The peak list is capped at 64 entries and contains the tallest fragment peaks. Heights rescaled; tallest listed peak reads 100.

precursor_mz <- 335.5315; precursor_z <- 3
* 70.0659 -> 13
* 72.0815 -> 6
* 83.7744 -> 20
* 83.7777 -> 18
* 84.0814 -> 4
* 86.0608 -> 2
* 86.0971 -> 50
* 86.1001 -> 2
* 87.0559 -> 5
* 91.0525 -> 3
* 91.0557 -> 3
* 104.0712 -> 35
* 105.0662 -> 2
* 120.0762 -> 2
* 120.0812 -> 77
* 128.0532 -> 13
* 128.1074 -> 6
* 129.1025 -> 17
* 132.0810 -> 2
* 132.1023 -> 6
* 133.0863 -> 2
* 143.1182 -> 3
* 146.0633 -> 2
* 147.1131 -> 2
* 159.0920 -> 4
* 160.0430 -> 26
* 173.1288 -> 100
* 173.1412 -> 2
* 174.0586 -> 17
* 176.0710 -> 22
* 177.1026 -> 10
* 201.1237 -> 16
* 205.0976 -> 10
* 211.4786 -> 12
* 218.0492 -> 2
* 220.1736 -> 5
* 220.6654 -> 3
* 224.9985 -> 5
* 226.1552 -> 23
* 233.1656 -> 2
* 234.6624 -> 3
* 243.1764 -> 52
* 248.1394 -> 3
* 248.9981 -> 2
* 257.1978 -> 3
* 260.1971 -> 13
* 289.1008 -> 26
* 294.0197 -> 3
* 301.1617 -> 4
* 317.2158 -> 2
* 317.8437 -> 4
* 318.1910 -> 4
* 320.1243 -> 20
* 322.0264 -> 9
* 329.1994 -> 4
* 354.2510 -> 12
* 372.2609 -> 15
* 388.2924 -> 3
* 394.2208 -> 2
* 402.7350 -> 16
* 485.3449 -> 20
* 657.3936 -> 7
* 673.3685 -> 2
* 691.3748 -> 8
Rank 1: SIFGDPKKL
ID confidence: low, 50%
Other candidates: SIFGDPKKI (low, 50%)
These differ only by I and L, which have the same mass.
Observed mass: 1003.573 Da
Fragment ions, taking the likeliest candidate:
* 70.0659 -> 13 immonium P
* 72.0815 -> 6 none
* 83.7744 -> 20 none
* 83.7777 -> 18 none
* 84.0814 -> 4 immonium K-NH3
* 86.0608 -> 2 none
* 86.0971 -> 50 immonium L/I
* 86.1001 -> 2 none
* 87.0559 -> 5 none
* 91.0525 -> 3 none
* 91.0557 -> 3 none
* 104.0712 -> 35 none
* 105.0662 -> 2 none
* 120.0762 -> 2 none
* 120.0812 -> 77 immonium F
* 128.0532 -> 13 none
* 128.1074 -> 6 none
* 129.1025 -> 17 none
* 132.0810 -> 2 none
* 132.1023 -> 6 y1+
* 133.0863 -> 2 none
* 143.1182 -> 3 none
* 146.0633 -> 2 none
* 147.1131 -> 2 none
* 159.0920 -> 4 none
* 160.0430 -> 26 none
* 173.1288 -> 100 a2+
* 173.1412 -> 2 none
* 174.0586 -> 17 none
* 176.0710 -> 22 none
* 177.1026 -> 10 internal-FG-CO
* 201.1237 -> 16 b2+
* 205.0976 -> 10 internal-FG
* 211.4786 -> 12 none
* 218.0492 -> 2 none
* 220.1736 -> 5 none
* 220.6654 -> 3 none
* 224.9985 -> 5 none
* 226.1552 -> 23 internal-PK
* 233.1656 -> 2 none
* 234.6624 -> 3 y4-NH3++
* 243.1764 -> 52 y4++
* 248.1394 -> 3 none
* 248.9981 -> 2 none
* 257.1978 -> 3 internal-KK
* 260.1971 -> 13 y2+
* 289.1008 -> 26 none
* 294.0197 -> 3 none
* 301.1617 -> 4 none
* 317.2158 -> 2 none
* 317.8437 -> 4 none
* 318.1910 -> 4 none
* 320.1243 -> 20 internal-FGD
* 322.0264 -> 9 none
* 329.1994 -> 4 y6++
* 354.2510 -> 12 internal-PKK
* 372.2609 -> 15 none
* 388.2924 -> 3 y3+
* 394.2208 -> 2 y7-NH3++
* 402.7350 -> 16 y7++
* 485.3449 -> 20 y4+
* 657.3936 -> 7 y6+
* 673.3685 -> 2 none
* 691.3748 -> 8 none

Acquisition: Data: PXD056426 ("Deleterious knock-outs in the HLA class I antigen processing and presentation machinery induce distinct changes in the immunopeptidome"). Organism of origin: Homo sapiens. Experimental condition: strain: HAP1; material: cultured cells; extract: HLA class I immunopeptides (W6/32 immunoprecipitation). No protease step here; the peptides were measured undigested. Instrument: Q Exactive HF (fragmentation by HCD).